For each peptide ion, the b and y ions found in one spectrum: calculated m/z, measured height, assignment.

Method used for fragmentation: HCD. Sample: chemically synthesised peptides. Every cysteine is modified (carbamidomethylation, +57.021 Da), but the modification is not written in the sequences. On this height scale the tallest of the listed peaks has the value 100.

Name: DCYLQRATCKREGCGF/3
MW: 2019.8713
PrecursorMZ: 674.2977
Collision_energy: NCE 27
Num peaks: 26
166.086 11 y1
223.108 6 y2
276.065 35 b2
383.138 1 y3
418.690 5 b6²⁺
439.128 12 b3
454.208 1 b7²⁺
504.732 2 b8²⁺
507.218 3 y8²⁺
552.212 3 b4
557.742 2 y9²⁺
671.311 12 y11²⁺
725.304 5 y6
726.845 9 b11²⁺
735.340 32 y12²⁺
791.367 7 b12²⁺
791.883 55 y13²⁺
819.877 3 b13²⁺
853.398 4 y7
873.414 100 y14²⁺
899.893 3 b14²⁺
907.409 2 b7
928.403 10 b15²⁺
953.429 1 y15²⁺
1013.429 5 y8
1114.477 2 y9

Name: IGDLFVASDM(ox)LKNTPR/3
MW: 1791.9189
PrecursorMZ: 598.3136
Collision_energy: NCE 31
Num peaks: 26
171.113 20 b2
175.119 4 y1
272.172 12 y2
286.140 100 b3
373.219 8 y3
399.224 8 b4
438.242 7 y7²⁺
487.262 21 y4
495.755 6 y8²⁺
539.271 25 y9²⁺
546.292 6 b5
574.790 74 y10²⁺
615.357 13 y5
624.324 87 y11²⁺
645.361 1 b6
697.858 78 y12²⁺
728.441 7 y6
754.401 15 y13²⁺
809.911 1 b15²⁺
811.914 20 y14²⁺
840.425 48 y15²⁺
875.477 6 y7
990.504 5 y8
1077.536 14 y9
1148.573 20 y10
1247.641 5 y11

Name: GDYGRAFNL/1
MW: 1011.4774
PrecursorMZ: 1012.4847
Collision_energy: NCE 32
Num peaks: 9
246.145 2 y2
336.119 2 b3
393.140 2 b4
549.242 9 b5
620.279 1 b6
677.373 2 y6
767.347 2 b7
840.436 100 y7
881.390 5 b8

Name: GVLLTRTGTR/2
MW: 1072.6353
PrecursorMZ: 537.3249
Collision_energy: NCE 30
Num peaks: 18
157.097 44 b2
175.119 91 y1
270.181 100 b3
276.167 3 y2
333.188 11 y3
346.196 5 y6²⁺
383.265 13 b4
402.738 15 y7²⁺
434.236 46 y4
459.280 24 y8²⁺
484.313 19 b5
508.814 5 y9²⁺
640.414 22 b6
691.385 15 y6
798.483 4 b8
804.469 10 y7
899.531 58 b9
917.553 39 y8

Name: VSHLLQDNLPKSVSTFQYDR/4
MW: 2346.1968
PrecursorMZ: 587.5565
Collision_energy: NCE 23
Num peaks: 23
175.119 7 y1
227.108 2 y3²⁺
290.146 9 y2
291.138 4 y4²⁺
364.672 17 y5²⁺
415.196 3 y6²⁺
453.209 64 y3
506.947 3 b14³⁺
510.777 14 b9²⁺
581.268 100 y4
664.336 26 y11²⁺
666.867 8 b12²⁺
678.393 3 b6
716.401 12 b13²⁺
721.039 3 y18³⁺
728.336 17 y5
759.917 17 b14²⁺
793.420 15 b7
810.441 50 b15²⁺
835.413 4 y14²⁺
883.975 5 b16²⁺
907.463 11 b8
1020.547 19 b9

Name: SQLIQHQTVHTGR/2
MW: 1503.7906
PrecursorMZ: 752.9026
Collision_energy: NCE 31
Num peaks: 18
175.119 10 y1
216.098 87 b2
232.140 11 y2
329.182 93 b3
333.188 13 y3
468.244 20 y8²⁺
470.247 42 y4
569.315 13 y5
588.815 32 y10²⁺
645.357 27 y11²⁺
670.363 39 y6
798.422 57 y7
935.481 99 y8
936.490 17 b8
1035.558 11 b9
1063.539 100 y9
1176.623 41 y10
1289.707 19 y11

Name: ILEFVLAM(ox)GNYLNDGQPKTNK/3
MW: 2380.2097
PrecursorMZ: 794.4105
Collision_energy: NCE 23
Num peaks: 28
147.113 6 y1
227.175 61 b2
261.156 3 y2
294.179 5 y5²⁺
356.218 37 b3
362.203 6 y3
501.254 3 y9²⁺
503.286 16 b4
587.351 29 y5
602.355 22 b5
696.349 6 y12²⁺
715.439 10 b6
724.860 22 y13²⁺
772.431 40 y7
798.378 31 y14²⁺
833.896 77 y15²⁺
887.458 4 y8
890.438 100 y16²⁺
933.511 4 b8
939.973 39 y17²⁺
1001.501 7 y9
1013.507 59 y18²⁺
1078.028 77 y19²⁺
1114.585 5 y10
1134.570 13 y20²⁺
1267.639 2 b11
1277.648 2 y11
1448.713 3 y13

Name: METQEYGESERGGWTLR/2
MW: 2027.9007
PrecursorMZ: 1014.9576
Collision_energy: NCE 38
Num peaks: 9
175.119 100 y1
261.090 52 b2
288.203 6 y2
362.138 10 b3
389.251 6 y3
531.278 40 y9²⁺
689.373 43 y6
705.842 29 y12²⁺
884.916 32 y15²⁺

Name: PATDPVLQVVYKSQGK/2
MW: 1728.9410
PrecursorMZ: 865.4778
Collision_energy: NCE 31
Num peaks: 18
147.113 33 y1
169.097 60 b2
204.134 12 y2
270.145 18 b3
385.172 100 b4
419.225 41 y4
547.320 20 y5
581.293 22 b6
673.396 30 y12²⁺
694.377 18 b7
710.383 37 y6
809.452 36 y7
816.951 14 y15²⁺
822.436 26 b8
908.520 32 y8
1036.579 25 y9
1149.663 32 y10
1345.784 62 y12